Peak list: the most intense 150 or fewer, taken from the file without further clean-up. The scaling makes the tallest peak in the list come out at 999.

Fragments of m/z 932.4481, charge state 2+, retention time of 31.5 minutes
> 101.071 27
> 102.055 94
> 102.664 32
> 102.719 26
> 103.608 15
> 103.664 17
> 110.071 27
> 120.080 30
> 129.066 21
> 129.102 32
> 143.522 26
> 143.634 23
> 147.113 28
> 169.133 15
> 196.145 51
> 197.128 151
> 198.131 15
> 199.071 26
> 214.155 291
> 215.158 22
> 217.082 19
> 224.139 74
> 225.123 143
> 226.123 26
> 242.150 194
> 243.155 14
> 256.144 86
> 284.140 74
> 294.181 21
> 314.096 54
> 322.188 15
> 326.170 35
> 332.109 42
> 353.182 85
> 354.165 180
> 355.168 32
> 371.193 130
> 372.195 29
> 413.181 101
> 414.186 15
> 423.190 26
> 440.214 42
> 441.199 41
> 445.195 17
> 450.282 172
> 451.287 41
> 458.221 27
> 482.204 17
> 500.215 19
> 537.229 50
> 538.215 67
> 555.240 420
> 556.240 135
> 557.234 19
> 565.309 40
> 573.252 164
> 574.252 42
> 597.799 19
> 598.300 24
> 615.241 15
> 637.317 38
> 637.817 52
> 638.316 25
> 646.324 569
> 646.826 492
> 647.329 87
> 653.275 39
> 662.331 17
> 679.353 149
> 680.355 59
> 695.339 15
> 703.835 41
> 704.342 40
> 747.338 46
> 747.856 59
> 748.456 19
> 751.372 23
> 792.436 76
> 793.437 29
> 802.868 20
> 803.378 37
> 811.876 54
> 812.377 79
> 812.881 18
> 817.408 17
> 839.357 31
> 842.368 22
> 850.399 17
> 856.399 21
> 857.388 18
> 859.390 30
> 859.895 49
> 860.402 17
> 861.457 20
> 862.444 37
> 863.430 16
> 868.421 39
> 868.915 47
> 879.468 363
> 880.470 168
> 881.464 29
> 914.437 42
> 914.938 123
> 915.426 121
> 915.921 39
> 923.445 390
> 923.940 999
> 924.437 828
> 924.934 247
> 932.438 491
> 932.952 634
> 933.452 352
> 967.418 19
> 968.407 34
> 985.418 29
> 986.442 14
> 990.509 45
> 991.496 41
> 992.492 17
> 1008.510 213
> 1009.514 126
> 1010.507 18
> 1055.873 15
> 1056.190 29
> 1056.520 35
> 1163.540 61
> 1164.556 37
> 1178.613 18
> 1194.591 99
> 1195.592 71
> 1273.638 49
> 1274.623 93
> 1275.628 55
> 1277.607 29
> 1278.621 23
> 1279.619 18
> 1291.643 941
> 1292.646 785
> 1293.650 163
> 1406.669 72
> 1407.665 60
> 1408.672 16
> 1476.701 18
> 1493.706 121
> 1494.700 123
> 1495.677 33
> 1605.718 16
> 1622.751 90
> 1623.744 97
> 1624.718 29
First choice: QLESDPWESINDRFK, probability 99%
Modified residues: none | Monoisotopic mass: 1862.8799 Da | Error: +0.9 ppm | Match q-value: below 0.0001 | Protein: 30S ribosomal protein S1 (Amuc_0247, B2UME1) | Protein's organism: Akkermansia muciniphila
Assigned peaks:
a_1: 101.07
E immonium: 102.06
F immonium: 120.08
y_1-H2O: 129.10
y_1: 147.11
int(ES-H2O): 199.07
a_2: 214.16
a_2 M+1: 215.16
int(ES): 217.08
b_2-H2O: 224.14
b_2-NH3: 225.12
b_2: 242.15
b_2 M+1: 243.16
int(PW-CO): 256.14
int(PW): 284.14
y_2: 294.18
int(ESD-H2O): 314.10
int(ESD): 332.11
b_3-H2O: 353.18
b_3-NH3: 354.17
b_3-NH3 M+1: 355.17
b_3: 371.19
b_3 M+1: 372.20
int(PWE): 413.18
int(PWE) M+1: 414.19
b_4-H2O: 440.21
b_4-NH3: 441.20
int(LESD): 445.20
y_3: 450.28
y_3 M+1: 451.29
b_4: 458.22
int(PWES): 500.22
b_5-H2O: 555.24
b_5-H2O M+1: 556.24
y_4: 565.31
b_5: 573.25
b_5 M+1: 574.25
y_9++: 597.80
y_9++ M+1: 598.30
y_10-H2O++: 637.32
y_10-NH3++: 637.82
y_10-NH3++ M+1: 638.32
y_10++: 646.32
y_10++ M+1: 646.83
y_10++ M+2: 647.33
b_6-NH3: 653.28
y_5-NH3: 662.33
y_5: 679.35
y_5 M+1: 680.36
y_11++: 703.84
y_11++ M+1: 704.34
y_6: 792.44
y_6 M+1: 793.44
y_13-H2O++: 802.87
y_13++: 811.88
y_13++ M+1: 812.38
y_13++ M+2: 812.88
b_7-NH3: 839.36
b_14++: 859.39
b_14++ M+1: 859.90
b_14++ M+2: 860.40
y_7-H2O: 861.46
y_7-NH3: 862.44
y_14++: 868.42
y_14++ M+1: 868.92
y_7: 879.47
y_7 M+1: 880.47
precursor-H2O++: 923.45
precursor-NH3++: 923.94
precursor-NH3++ M+1: 924.44
precursor-NH3++ M+2: 924.93
b_8-H2O: 967.42
b_8-NH3: 968.41
b_8: 985.42
y_8-H2O: 990.51
y_8: 1008.51
y_8 M+1: 1009.51
y_9: 1194.59
y_9 M+1: 1195.59
y_10-H2O: 1273.64
y_10-NH3: 1274.62
y_10-NH3 M+1: 1275.63
y_10: 1291.64
y_10 M+1: 1292.65
y_10 M+2: 1293.65
y_11: 1406.67
y_11 M+1: 1407.67
y_11 M+2: 1408.67
y_12: 1493.71
y_12 M+1: 1494.70
y_13-NH3: 1605.72
y_13: 1622.75
y_13 M+1: 1623.74

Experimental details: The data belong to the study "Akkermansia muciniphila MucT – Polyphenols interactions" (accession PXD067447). Organism: Akkermansia muciniphila ATCC BAA-835. Experimental condition: strain: MucT (ATCC BAA-835); material: cells; medium: basal medium; treatment: vehicle control; time: 12 h. Digest: trypsin. Acquisition: HCD on Orbitrap Exploris 480.